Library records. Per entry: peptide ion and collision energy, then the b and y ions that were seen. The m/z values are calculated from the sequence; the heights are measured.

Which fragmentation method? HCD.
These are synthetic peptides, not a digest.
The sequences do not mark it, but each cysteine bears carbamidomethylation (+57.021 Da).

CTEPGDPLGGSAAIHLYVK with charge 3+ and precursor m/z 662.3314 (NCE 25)
147.113 4 y1
246.181 2 y2
262.086 14 b2
391.128 16 b3
409.245 2 y3
558.314 6 y11^2+
659.388 4 y5
660.229 8 b6
663.382 26 y13^2+
749.407 5 y15^2+
757.282 2 b7
772.472 2 y6
797.933 100 y16^2+
843.509 4 y7
862.454 18 y17^2+
912.978 2 y18^2+
914.546 2 y8
1058.599 5 y10
1115.621 12 y11
1325.758 2 y13

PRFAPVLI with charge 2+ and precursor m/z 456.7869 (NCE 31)
132.102 26 y1
236.637 5 b4^2+
245.186 50 y2
254.161 3 b2
285.163 30 b5^2+
334.698 2 b6^2+
401.230 2 b3
441.307 1 y4
472.267 21 b4
569.319 3 b5
668.388 100 b6
781.472 31 b7

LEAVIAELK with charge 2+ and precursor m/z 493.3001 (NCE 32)
147.113 9 y1
243.134 97 b2
260.197 30 y2
287.184 1 y5^2+
314.171 58 b3
372.237 1 y7^2+
389.239 13 y3
413.239 13 b4
460.277 39 y4
526.324 3 b5
573.361 49 y5
597.361 5 b6
672.429 25 y6
743.466 100 y7
872.509 28 y8

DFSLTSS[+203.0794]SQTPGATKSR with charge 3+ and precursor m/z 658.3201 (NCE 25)
263.103 38 b2
350.135 34 b3
358.706 3 y7^2+
463.219 5 b4
516.775 4 y10^2+
564.266 10 b5
661.831 13 y11^2+
705.347 37 y12^2+
716.405 20 y7
755.871 100 y13^2+
812.413 24 y14^2+
817.453 3 y8
855.929 60 y15^2+
1032.543 8 y10

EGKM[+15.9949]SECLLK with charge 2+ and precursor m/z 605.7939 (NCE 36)
147.113 100 y1
187.071 2 b2
260.197 68 y2
315.166 7 b3
373.281 18 y3
419.657 2 b7^2+
462.202 11 b4
512.762 16 y8^2+
533.312 33 y4
541.273 11 y9^2+
549.234 2 b5
662.354 21 y5
678.276 5 b6
749.386 80 y6
838.307 9 b7
896.422 37 y7
951.391 6 b8

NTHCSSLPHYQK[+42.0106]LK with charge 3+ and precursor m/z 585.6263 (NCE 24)
147.113 12 y1
216.098 12 b2
353.157 15 b3
478.272 100 y7^2+
517.727 33 b9^2+
621.846 15 y10^2+
701.861 83 y11^2+
721.424 47 y5
748.341 30 b12^2+
770.390 93 y12^2+
800.336 25 b7
804.883 12 b13^2+
858.483 12 y6
955.536 12 y7

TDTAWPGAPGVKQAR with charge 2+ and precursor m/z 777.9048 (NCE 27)
175.119 2 y1
217.082 3 b2
318.130 5 b3
374.215 2 y3
378.230 2 y7^2+
389.167 17 b4
490.785 30 y10^2+
502.310 2 y4
575.246 11 b5
583.825 15 y11^2+
619.344 1 y12^2+
669.867 5 y13^2+
755.452 18 y7
800.357 2 b8
883.511 6 y9
980.564 100 y10
1166.643 6 y11
1237.680 2 y12

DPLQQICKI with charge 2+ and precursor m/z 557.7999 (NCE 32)
132.102 22 y1
213.087 100 b2
260.197 84 y2
326.171 51 b3
420.228 87 y3
454.230 38 b4
500.286 27 y8^2+
533.312 39 y4
582.288 49 b5
661.370 45 y5
695.372 33 b6
789.429 72 y6
855.403 18 b7
902.513 48 y7

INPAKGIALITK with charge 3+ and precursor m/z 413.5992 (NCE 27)
147.113 7 y1
228.134 19 b2
248.160 15 y2
361.245 8 y3
422.287 13 y8^2+
457.805 8 y9^2+
474.329 6 y4
506.332 100 y10^2+
545.366 11 y5
563.353 21 y11^2+
658.450 3 y6
715.471 22 y7
843.566 11 y8
914.603 6 y9

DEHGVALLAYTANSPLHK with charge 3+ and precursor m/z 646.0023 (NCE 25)
147.113 14 y1
284.172 7 y2
348.195 2 y6^2+
361.677 7 b7^2+
382.136 9 b3
383.714 9 y7^2+
418.219 23 b8^2+
434.238 28 y8^2+
439.157 2 b4
453.738 33 b9^2+
494.309 21 y4
515.769 37 y9^2+
535.269 23 b10^2+
538.226 14 b5
551.288 16 y10^2+
581.341 21 y5
585.793 28 b11^2+
607.830 7 y11^2+
609.263 16 b6
695.383 56 y6
699.891 9 y13^2+
721.849 12 b14^2+
722.347 63 b7
766.421 72 y7
777.936 19 y15^2+
835.431 53 b8
846.465 7 y16^2+
867.468 84 y8
895.447 19 b17^2+
906.468 100 b9
1030.532 42 y9
1069.531 21 b10
1101.569 23 y10

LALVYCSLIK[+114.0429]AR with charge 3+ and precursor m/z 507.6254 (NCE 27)
175.119 10 y1
185.128 72 b2
244.651 3 y3^2+
246.156 22 y2
298.213 24 b3
301.193 12 y4^2+
357.735 2 y5^2+
397.281 11 b4
401.251 2 y6^2+
481.266 17 y7^2+
488.294 81 y3
560.344 6 b5
562.798 73 y8^2+
601.378 100 y4
612.332 25 y9^2+
668.874 30 y10^2+
704.392 15 y11^2+
714.462 29 y5
801.494 77 y6
807.407 10 b7
920.491 6 b8
961.525 49 y7
1124.588 43 y8
1223.656 3 y9

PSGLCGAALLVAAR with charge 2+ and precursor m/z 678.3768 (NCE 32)
175.119 13 y1
185.092 21 b2
242.114 33 b3
246.156 3 y2
317.193 13 y3
355.198 21 b4
416.262 13 y4
501.282 7 y10^2+
515.228 10 b5
529.346 16 y5
572.250 1 b6
629.850 1 y13^2+
642.430 18 y6
643.287 6 b7
713.467 32 y7
714.324 7 b8
784.504 18 y8
827.408 7 b9
841.525 78 y9
940.492 7 b10
1001.556 100 y10
1039.560 3 b11
1114.640 12 y11
1171.662 49 y12
1258.694 32 y13

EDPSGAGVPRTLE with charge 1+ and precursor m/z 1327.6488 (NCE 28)
615.346 2 y5
713.310 1 b8
1083.579 100 y11
1198.606 3 y12

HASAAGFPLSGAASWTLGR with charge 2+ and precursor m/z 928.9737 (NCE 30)
175.119 6 y1
209.103 69 b2
296.135 17 b3
367.172 14 b4
438.210 26 b5
446.272 3 y4
495.231 17 b6
642.299 57 b7
790.421 6 y7
918.479 6 y9
1005.511 6 y10
1215.648 100 y12
1362.716 11 y13
1419.738 31 y14
1490.775 17 y15
1561.812 6 y16
1648.844 29 y17